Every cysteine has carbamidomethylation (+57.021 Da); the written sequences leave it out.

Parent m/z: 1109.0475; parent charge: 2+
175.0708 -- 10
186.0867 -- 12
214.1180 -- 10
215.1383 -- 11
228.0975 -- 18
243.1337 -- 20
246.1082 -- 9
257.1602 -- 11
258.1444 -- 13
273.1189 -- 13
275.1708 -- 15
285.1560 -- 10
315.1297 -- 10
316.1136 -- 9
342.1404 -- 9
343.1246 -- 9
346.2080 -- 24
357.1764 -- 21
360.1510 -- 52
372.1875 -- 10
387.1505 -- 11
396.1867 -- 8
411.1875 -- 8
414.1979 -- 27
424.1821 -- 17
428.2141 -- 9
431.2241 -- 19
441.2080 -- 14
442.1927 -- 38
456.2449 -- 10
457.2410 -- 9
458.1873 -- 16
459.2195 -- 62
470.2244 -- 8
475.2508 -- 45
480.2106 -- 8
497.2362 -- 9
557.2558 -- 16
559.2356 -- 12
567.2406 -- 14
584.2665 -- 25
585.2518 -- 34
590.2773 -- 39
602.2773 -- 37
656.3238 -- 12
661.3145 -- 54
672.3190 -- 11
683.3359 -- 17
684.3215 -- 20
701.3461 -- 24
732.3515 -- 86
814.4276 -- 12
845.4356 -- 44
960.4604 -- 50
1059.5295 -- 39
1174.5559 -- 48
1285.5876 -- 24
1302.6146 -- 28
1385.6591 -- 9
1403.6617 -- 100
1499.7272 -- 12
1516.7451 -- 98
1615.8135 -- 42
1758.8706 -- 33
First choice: SSANVE[Methyl]VLTQDVDIAADEAQK (confidence 90%)
Mods: methylation on E6; Formula: C92H153N25O38; Error: -0.2 ppm; Bond coverage: 18 of 20; Neutral mass: 2216.080 Da; Residues whose order the peaks leave open: Q20-K21
Fragment assignments:
175.0708 -- 10 b2
186.0867 -- 12 internal AN
214.1180 -- 10 internal NV
215.1383 -- 11 internal LT
228.0975 -- 18 b3-H2O
243.1337 -- 20 internal VE[Methyl]
246.1082 -- 9 b3
257.1602 -- 11 y2-H2O
258.1444 -- 13 y2-NH3
273.1189 -- 13 internal SAN
275.1708 -- 15 y2
285.1560 -- 10 internal ANV
315.1297 -- 10 none
316.1136 -- 9 internal ADE
342.1404 -- 9 b4-H2O
343.1246 -- 9 b4-NH3
346.2080 -- 24 y3
357.1764 -- 21 internal NVE[Methyl]
360.1510 -- 52 b4
372.1875 -- 10 internal SANV
387.1505 -- 11 internal AADE
396.1867 -- 8 none
411.1875 -- 8 none
414.1979 -- 27 none
424.1821 -- 17 none
428.2141 -- 9 internal ANVE[Methyl]
431.2241 -- 19 a5
441.2080 -- 14 b5-H2O
442.1927 -- 38 b5-NH3
456.2449 -- 10 internal NVE[Methyl]V
457.2410 -- 9 y4-H2O
458.1873 -- 16 internal QDVD
459.2195 -- 62 b5
470.2244 -- 8 none
475.2508 -- 45 y4
480.2106 -- 8 none
497.2362 -- 9 none
557.2558 -- 16 none
559.2356 -- 12 none
567.2406 -- 14 none
584.2665 -- 25 b6-H2O
585.2518 -- 34 b6-NH3
590.2773 -- 39 y5
602.2773 -- 37 b6
656.3238 -- 12 none
661.3145 -- 54 y6
672.3190 -- 11 none
683.3359 -- 17 b7-H2O
684.3215 -- 20 b7-NH3
701.3461 -- 24 b7
732.3515 -- 86 y7
814.4276 -- 12 b8
845.4356 -- 44 y8
960.4604 -- 50 y9
1059.5295 -- 39 y10
1174.5559 -- 48 y11
1285.5876 -- 24 y12-NH3
1302.6146 -- 28 y12
1385.6591 -- 9 y13-H2O
1403.6617 -- 100 y13
1499.7272 -- 12 y14-NH3
1516.7451 -- 98 y14
1615.8135 -- 42 y15
1758.8706 -- 33 y16

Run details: This sample is of Prevotella intermedia ATCC 25611 = DSM 20706 origin. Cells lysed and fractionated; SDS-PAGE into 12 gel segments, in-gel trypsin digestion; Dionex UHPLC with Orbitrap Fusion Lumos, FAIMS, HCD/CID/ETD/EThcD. Protease for the digest: trypsin. Data were collected on Orbitrap Fusion Lumos.